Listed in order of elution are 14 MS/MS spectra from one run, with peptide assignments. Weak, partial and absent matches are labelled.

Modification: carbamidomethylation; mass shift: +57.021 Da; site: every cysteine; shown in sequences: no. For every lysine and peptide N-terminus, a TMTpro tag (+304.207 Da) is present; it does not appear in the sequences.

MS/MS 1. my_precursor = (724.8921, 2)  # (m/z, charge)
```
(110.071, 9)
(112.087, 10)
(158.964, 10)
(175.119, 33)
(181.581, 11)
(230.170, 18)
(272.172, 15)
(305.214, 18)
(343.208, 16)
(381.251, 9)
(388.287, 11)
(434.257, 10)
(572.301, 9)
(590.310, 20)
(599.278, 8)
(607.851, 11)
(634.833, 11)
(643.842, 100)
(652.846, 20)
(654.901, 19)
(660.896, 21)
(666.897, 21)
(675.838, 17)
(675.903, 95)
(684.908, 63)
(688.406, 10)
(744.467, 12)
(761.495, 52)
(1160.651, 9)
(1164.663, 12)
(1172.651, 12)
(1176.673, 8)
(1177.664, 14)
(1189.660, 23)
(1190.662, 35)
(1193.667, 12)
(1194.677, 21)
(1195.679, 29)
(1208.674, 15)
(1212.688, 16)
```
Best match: ESS(ph)PKGR (prob. 0.85); or ES(ph)SPKGR (prob. 0.05)
Error: +1.0 ppm
Source protein: Methyl-CpG-binding protein 2 (MECP2, P51608)
Stretches of unproven order: S2-S3, P4-G6
Ion assignments (first sequence): precursor-98(2+) 675.903; y4 761.495; y1 175.119; b3-98 590.310; tag ion 305.214; y4-17 744.467; b1 434.257; imm. R-17 112.087; y4(2+) 381.251; b6-98 1176.673

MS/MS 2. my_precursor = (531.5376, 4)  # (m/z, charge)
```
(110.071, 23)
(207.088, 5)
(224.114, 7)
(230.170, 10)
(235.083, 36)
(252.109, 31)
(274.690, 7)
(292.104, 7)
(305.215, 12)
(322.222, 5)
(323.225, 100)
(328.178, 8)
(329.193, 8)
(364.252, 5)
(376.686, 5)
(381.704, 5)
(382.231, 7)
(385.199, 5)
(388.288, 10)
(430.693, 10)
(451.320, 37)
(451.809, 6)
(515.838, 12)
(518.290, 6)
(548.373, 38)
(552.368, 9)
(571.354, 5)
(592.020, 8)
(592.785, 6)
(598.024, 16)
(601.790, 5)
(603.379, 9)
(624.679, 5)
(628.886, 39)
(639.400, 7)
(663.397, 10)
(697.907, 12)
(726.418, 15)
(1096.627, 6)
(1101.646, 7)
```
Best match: NHGSS(ph)PEQVVRPK (prob. 0.95)
Error: +1.5 ppm
Source protein: E3 ubiquitin-protein ligase Praja-2 (PJA2, O43164)
Stretches of unproven order: N1-S5, P6-E7, V9-R11
Ion assignments: y8(2+) 628.886; y2 548.373; y1 451.320; imm. H 110.071; tag ion 305.215; y6(2+) 515.838; y9-98(2+) 663.397; y2(2+) 274.690; y5(2+) 451.809; y7-18(2+) 571.354; b5-98(2+) 385.199

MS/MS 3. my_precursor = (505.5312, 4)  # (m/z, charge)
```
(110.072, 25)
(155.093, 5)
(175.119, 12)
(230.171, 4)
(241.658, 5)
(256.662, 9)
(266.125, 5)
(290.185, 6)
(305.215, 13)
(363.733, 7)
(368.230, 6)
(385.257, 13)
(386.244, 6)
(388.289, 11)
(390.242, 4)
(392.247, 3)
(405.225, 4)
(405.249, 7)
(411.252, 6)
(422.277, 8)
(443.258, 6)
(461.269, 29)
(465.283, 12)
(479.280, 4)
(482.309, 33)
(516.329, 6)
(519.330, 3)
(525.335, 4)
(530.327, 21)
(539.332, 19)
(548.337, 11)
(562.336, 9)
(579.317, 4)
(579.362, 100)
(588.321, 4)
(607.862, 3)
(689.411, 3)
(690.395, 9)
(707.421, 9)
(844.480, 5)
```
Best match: SSPS(ph)KHQPPPIR (prob. 0.50); or SS(ph)PSKHQPPPIR (prob. 0.50)
Source protein: Dihydropyrimidinase-related protein 1 (CRMP1, Q14194)
Ion assignments (first sequence): y5 579.362; y4 482.309; b2-18 461.269; imm. H 110.072; b5-98(2+) 539.332; y3 385.257; tag ion 305.215; y1 175.119; y4-17 465.283; a3 548.337; y6 707.421; y5-17 562.336; y6-17 690.395; int PPPI 405.249; y3-17 368.230; y5(2+) 290.185; y7 844.480; y4(2+) 241.658; int HQ 266.125; b5-18(2+) 579.317; b2 479.280; b5(2+) 588.321; b6-98(2+) 607.862; b1 392.247

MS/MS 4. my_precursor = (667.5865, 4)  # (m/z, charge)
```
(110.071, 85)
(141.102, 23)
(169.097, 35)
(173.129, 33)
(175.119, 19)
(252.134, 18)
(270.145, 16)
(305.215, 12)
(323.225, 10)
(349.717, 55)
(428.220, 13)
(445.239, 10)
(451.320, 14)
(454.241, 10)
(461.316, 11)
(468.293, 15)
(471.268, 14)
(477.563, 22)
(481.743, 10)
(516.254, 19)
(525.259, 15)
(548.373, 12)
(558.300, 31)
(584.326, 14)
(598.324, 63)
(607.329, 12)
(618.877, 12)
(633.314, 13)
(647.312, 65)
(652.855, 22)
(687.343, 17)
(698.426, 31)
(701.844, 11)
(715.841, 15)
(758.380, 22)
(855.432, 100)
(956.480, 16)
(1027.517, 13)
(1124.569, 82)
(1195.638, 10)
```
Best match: RPAS(ph)PSSPEHLPATPAESPAQR (prob. 0.98)
Error: +1.1 ppm
Source protein: Sin3 histone deacetylase corepressor complex component SDS3 (SUDS3, Q9H7L9)
Stretches of unproven order: P2-E9, P19-Q21
Ion assignments: y8 855.432; imm. H 110.071; y11 1124.569; b9(2+) 647.312; b9-98(2+) 598.324; b4-98(2+) 349.717; int PA 169.097; y5 558.300; b4-98 698.426; int PA-28 141.102; y7 758.380; b10(3+) 477.563; y1 175.119; int PAT-18 252.134; y6 687.343; int PAT 270.145; y9 956.480; b10(2+) 715.841; b7-18(2+) 525.259; y4 471.268; y8(2+) 428.220; y10 1027.517; tag ion 305.215; b1 461.316; b9-98 1195.638; y4-17 454.241; b6-18(2+) 481.743

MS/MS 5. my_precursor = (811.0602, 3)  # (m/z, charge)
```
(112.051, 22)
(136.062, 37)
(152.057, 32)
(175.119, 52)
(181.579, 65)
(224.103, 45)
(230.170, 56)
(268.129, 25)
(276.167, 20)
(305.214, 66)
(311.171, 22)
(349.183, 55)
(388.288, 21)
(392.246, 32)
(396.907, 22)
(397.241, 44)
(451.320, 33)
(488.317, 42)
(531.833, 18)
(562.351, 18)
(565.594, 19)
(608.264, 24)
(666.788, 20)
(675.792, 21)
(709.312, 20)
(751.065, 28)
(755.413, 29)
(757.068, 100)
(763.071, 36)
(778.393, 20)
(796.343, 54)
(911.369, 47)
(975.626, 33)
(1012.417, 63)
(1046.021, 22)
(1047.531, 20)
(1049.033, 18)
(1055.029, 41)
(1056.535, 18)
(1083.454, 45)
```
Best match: ST(ph)SM(ox)DSGSSESPASLKR (prob. 0.45); or STS(ph)M(ox)DSGSSESPASLKR (prob. 0.40)
Source protein: Intersectin-1 (ITSN1, Q15811)
Ion assignments (first sequence): tag ion 305.214; y1 175.119; y6(2+) 488.317; y6 975.626; b1 392.246; y12(2+) 755.413; y7(2+) 531.833

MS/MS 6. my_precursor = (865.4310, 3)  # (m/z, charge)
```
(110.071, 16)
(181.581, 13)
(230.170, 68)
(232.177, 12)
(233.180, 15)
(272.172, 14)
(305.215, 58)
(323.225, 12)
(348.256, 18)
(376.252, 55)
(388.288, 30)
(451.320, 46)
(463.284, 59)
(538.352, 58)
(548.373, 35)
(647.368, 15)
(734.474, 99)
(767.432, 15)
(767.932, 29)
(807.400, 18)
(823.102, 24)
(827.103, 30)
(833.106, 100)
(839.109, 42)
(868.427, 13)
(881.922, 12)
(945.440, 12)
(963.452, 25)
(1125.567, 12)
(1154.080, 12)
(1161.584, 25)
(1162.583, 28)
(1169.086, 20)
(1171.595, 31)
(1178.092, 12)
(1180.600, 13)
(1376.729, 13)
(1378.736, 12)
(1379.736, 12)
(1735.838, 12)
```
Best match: ASPSCSS(ph)PTRDSSGVPVSK (prob. 0.75); or ASPSCS(ph)SPTRDSSGVPVSK (prob. 0.15)
Source protein: NOP protein chaperone 1 (NOPCHAP1, Q8N5I9)
Ion assignments (first sequence): y4 734.474; b2 463.284; tag ion 305.215; y2 538.352; b1 376.252; y1 451.320; b7-98 963.452; a1 348.256; b5 807.400; y12(2+) 767.432; b4 647.368; b15-98(2+) 881.922

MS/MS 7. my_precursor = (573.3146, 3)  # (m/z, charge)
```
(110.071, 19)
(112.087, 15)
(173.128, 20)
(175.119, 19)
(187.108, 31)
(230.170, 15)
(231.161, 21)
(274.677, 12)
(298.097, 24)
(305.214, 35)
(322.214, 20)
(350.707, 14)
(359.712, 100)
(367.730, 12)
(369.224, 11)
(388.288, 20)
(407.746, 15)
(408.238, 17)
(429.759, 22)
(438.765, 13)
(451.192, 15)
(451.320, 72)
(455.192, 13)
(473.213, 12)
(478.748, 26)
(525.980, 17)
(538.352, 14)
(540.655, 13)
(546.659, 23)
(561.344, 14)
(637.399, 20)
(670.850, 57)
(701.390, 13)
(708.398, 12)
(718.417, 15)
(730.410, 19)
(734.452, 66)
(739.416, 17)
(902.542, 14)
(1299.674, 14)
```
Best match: SRTS(ph)PAPWK (prob. 0.90); or SRT(ph)SPAPWK (prob. 0.05)
Error: +0.6 ppm
Source protein: Serine/arginine repetitive matrix protein 2 (SRRM2, Q9UQ35)
Stretches of unproven order: S1-R2, T3-S4, P5-A6
Ion assignments (first sequence): b4-98(2+) 359.712; y1 451.320; y3 734.452; tag ion 305.214; y2 637.399; b5-98(2+) 408.238; b4-98 718.417; imm. R-17 112.087; y5 902.542; precursor-98(3+) 540.655; y3(2+) 367.730; b2(2+) 274.677

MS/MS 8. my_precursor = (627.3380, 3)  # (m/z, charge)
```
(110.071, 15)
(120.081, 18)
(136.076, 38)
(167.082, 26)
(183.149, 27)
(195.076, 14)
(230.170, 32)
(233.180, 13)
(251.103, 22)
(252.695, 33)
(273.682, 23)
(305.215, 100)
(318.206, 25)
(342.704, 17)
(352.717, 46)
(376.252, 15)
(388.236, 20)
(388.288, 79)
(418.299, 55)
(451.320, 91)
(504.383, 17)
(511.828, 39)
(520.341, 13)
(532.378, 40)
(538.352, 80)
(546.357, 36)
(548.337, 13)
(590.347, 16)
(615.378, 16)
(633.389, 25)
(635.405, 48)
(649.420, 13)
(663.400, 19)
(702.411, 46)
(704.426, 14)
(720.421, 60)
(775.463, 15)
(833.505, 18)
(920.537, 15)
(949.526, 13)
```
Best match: IQSSLSSAS(ph)PSK (prob. 0.99)
Error: -1.5 ppm
Source protein: ORC ubiquitin ligase 1 (OBI1, Q5W0B1)
Stretches of unproven order: S7-S9
Ion assignments: tag ion 305.215; y1 451.320; y2 538.352; b4 720.421; b1 418.299; y3 635.405; b4-18 702.411; y4-98(2+) 352.717; b2 546.357; y3(2+) 318.206; b3 633.389; y5-98(2+) 388.236; b5 833.505; b3-18 615.378; y5-98 775.463; b6 920.537; y4-98 704.426; y7-98 949.526; y2-18 520.341

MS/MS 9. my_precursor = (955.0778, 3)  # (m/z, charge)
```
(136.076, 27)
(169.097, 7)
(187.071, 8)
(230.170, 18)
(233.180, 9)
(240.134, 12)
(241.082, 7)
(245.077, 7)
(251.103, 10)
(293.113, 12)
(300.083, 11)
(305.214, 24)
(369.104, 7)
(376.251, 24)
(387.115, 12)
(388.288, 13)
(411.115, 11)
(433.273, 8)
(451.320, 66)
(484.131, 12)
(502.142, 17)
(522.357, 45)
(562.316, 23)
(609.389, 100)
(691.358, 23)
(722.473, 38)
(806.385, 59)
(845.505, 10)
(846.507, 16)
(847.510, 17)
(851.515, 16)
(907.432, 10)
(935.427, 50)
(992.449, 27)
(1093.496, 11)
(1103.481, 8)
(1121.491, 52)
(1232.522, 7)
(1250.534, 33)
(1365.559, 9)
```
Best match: AGEEDEGEEDSDS(ph)DYEISAK (prob. 0.55); or AGEEDEGEEDS(ph)DSDYEISAK (prob. 0.35); or AGEEDEGEEDSDSDY(ph)EISAK (prob. 0.05)
Source protein: NBAS subunit of NRZ tethering complex (NBAS, A2RRP1)
Ion assignments (first sequence): y3 609.389; y1 451.320; b5 806.385; b8 1121.491; b6 935.427; y2 522.357; y4 722.473; b9 1250.534; b7 992.449; imm. Y 136.076; b1 376.251; tag ion 305.214; b3 562.316; b4 691.358; y5 851.515; int YE 293.113; a8 1093.496; a6 907.432; b10 1365.559; b2 433.273; b8-18 1103.481; int GE 187.071; int ED 245.077; b9-18 1232.522

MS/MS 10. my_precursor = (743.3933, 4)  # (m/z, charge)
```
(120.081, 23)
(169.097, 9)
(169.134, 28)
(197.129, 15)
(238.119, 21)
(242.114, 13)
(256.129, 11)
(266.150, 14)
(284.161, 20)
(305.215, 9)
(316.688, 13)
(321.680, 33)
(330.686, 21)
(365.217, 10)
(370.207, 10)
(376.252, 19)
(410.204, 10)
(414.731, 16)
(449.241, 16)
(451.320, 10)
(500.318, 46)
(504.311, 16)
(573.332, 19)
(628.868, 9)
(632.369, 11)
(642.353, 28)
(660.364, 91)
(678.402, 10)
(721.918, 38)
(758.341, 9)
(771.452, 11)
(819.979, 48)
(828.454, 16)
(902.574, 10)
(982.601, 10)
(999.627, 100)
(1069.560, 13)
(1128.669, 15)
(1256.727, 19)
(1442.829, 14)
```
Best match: AQS(ph)SPASATFPVSVQEPPTKPR (prob. 0.65); or AQSS(ph)PASATFPVSVQEPPTKPR (prob. 0.35)
Source protein: Histone deacetylase 4 (HDAC4, P56524)
Ion assignments (first sequence): y6 999.627; b4-98 660.364; y12(2+) 819.979; y6(2+) 500.318; y10(2+) 721.918; int PV-28 169.134; imm. F 120.081; int SPA-18 238.119; int PVS 284.161; y8 1256.727; b3-98 573.332; b1 376.252; b2 504.311; b6-98 828.454; int PV 197.129; y7 1128.669; y10 1442.829; int PVS-18 266.150; int SPA 256.129; y11(2+) 771.452; y6-17 982.601; y5 902.574; y9(2+) 678.402; y8(2+) 628.868; int PA 169.097; tag ion 305.215; b4 758.341

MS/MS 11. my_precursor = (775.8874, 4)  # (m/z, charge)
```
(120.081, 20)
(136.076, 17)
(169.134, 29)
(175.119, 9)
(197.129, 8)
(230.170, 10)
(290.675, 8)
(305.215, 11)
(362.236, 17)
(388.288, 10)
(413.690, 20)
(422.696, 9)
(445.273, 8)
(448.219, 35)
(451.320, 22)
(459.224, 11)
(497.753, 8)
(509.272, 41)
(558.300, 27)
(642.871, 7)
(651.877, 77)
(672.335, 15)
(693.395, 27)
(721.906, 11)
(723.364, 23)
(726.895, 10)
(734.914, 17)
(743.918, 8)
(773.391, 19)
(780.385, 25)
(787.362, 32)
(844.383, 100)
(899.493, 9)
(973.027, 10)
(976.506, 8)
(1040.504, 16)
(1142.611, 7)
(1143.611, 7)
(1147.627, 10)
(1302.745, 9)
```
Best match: GM(ox)YDGPVFDLTTT(ph)PKGGTPAGSAR (prob. 0.98)
Error: -0.9 ppm
Source protein: Dihydropyrimidinase-related protein 3 (DPYSL3, Q14195)
Stretches of unproven order: P6-V7, F8-T13, P14-K15, G16-T18, P19-A23
Ion assignments: b5 844.383; y11(2+) 651.877; b2 509.272; b4 787.362; int PV-28 169.134; y6 558.300; y12-98(2+) 693.395; b5-64 780.385; b4-64 723.364; imm. F 120.081; y9 773.391; imm. Y 136.076; b1 362.236; b7 1040.504; b3 672.335; tag ion 305.215; int PVFD 459.224; y1 175.119; y11 1302.745; y13-98(2+) 743.918; b2-64 445.273; b7-64 976.506; int PV 197.129; y11-18(2+) 642.871

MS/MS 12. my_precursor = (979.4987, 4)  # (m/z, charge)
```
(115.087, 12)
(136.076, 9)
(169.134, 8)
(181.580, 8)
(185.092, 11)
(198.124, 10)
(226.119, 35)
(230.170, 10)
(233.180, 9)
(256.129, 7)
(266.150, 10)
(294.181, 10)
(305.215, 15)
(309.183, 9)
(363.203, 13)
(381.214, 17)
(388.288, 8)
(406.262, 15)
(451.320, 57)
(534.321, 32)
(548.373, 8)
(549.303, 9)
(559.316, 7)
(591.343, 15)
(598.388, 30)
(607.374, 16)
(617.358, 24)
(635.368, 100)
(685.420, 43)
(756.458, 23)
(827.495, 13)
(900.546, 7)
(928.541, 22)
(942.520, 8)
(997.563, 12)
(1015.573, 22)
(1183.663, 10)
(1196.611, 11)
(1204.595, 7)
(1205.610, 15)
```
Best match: TQTPPVSPAPQPTEERLPSS(ph)PVYEDAASFK (prob. 0.60); or TQTPPVSPAPQPTEERLPS(ph)SPVYEDAASFK (prob. 0.15); or TQTPPVSPAPQPT(ph)EERLPSSPVYEDAASFK (prob. 0.10)
Source protein: Src substrate cortactin (CTTN, Q14247)
Ion assignments (first sequence): b3 635.368; y1 451.320; y3 685.420; int PQ 226.119; b2 534.321; y2 598.388; b3-18 617.358; y4 756.458; b6 928.541; b7 1015.573; int PPVS 381.214; a3 607.374; b1 406.262; tag ion 305.215; y5 827.495; b7-18 997.563; int SP 185.092; int PAP 266.150; int PQ-28 198.124; b9 1183.663; int PPV 294.181; int PPVSPA 549.303; imm. Y 136.076; y6 942.520; int SPA 256.129; a6 900.546

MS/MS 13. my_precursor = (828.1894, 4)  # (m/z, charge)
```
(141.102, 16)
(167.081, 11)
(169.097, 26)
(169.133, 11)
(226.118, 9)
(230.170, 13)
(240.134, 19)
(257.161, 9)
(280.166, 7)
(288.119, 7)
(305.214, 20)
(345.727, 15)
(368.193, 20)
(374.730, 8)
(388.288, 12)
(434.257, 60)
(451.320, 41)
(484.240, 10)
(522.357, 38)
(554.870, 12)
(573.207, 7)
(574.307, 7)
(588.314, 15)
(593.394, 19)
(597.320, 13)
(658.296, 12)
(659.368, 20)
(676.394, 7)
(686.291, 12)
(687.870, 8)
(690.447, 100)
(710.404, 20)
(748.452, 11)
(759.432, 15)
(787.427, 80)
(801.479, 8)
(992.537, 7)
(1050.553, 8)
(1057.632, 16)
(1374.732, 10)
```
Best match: EPQQPPS(ph)PGGLPVSEAPSLPAAQPAAK (prob. 0.90)
Error: -0.5 ppm
Source protein: Formin-2 (FMN2, Q9NZ56)
Stretches of unproven order: P2-Q3, P5-L19, P20-Q23
Ion assignments: y4 690.447; b4 787.427; b1 434.257; y1 451.320; y2 522.357; int AP 169.097; b3 659.368; int PAAQ 368.193; tag ion 305.214; int PAA 240.134; y3 593.394; y8 1057.632; int AP-28 141.102; a4 759.432; y4(2+) 345.727; int PVSEA 484.240; b11-98 1374.732; int PQ 226.118; b7-98 1050.553; y5-17 801.479; int PPS(ph)PGG 573.207; int SEA 288.119

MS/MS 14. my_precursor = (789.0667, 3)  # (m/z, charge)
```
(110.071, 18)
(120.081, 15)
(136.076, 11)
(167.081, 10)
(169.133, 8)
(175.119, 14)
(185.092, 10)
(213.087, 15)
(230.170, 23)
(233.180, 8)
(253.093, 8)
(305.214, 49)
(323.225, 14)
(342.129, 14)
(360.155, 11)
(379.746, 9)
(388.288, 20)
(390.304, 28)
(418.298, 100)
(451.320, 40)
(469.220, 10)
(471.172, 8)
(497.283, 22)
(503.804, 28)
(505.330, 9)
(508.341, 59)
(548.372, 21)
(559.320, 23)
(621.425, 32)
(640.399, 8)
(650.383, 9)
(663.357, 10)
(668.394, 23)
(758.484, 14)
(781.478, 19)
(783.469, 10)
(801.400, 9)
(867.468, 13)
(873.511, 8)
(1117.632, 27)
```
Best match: IPAS(ph)QTS(ph)VPFDHLGK (prob. 0.55); or IPAS(ph)QT(ph)SVPFDHLGK (prob. 0.30); or IPASQT(ph)S(ph)VPFDHLGK (prob. 0.10)
Source protein: Casein kinase I isoform epsilon (CSNK1E, P49674)
Ion assignments (first sequence): b1 418.298; y2 508.341; tag ion 305.214; y1 451.320; y3 621.425; a1 390.304; y7 1117.632; y7(2+) 559.320; imm. H 110.071; imm. F 120.081; y4 758.484; int PFD 360.155; b5-98 783.469; y4(2+) 379.746; int DH 253.093; y5 873.511

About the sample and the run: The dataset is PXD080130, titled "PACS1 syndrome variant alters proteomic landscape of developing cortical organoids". Organism of origin: Homo sapiens. Sample details: material: cortical organoids. Proteolytic enzyme: trypsin. Setup: Orbitrap Fusion Lumos, HCD.